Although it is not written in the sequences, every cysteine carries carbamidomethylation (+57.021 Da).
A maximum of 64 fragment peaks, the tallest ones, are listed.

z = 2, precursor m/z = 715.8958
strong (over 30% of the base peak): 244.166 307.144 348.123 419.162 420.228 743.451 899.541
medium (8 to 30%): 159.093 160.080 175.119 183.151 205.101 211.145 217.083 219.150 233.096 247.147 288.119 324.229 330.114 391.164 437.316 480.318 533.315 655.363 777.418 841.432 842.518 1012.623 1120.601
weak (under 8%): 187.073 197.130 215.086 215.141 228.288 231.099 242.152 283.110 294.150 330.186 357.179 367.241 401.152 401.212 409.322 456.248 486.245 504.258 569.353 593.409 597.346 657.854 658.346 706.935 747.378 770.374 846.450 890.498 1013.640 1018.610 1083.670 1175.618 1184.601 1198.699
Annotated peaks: y2 +CK 307.144, y3 +L 420.228, y4 +L 533.315, y6 +PI 743.451, y7 +V 842.518, y8 +G 899.541, y9 +I 1012.623, y10 +A 1083.670, y11 +D 1198.699, b2 +MT 233.096, b3 +D 348.123, b4 +A 419.162, b2-H2O 215.086, b3-H2O 330.114, b4-H2O 401.152, a2 205.101, a4 391.164, internal PI-CO 183.151, internal DA 187.073, internal VP 197.130, internal PI 211.145, internal TD 217.083, internal AIG 242.152, internal TDA 288.119, internal PIL 324.229, internal DAIG 357.179, internal PILL 437.316, internal PILLC 597.346
Peptide call: MTDAIGVPILLCK
Reliability: 90%
Formula: C63H111N15O18S2; Calculated mass: 1429.7673 Da; Precursor error: +6.8 ppm; Backbone bonds with an ion: 9 of 12; Species: Bombyx mori; Precursor neutral mass: 1429.777 Da

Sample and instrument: Sample organism: Bombyx mori. Sample details: material: whole animal; time: pupa, day 3 post-pupation; stage: pupa. Proteins were subjected to digestion with trypsin. Instrument and fragmentation method: Orbitrap Exploris 480, HCD.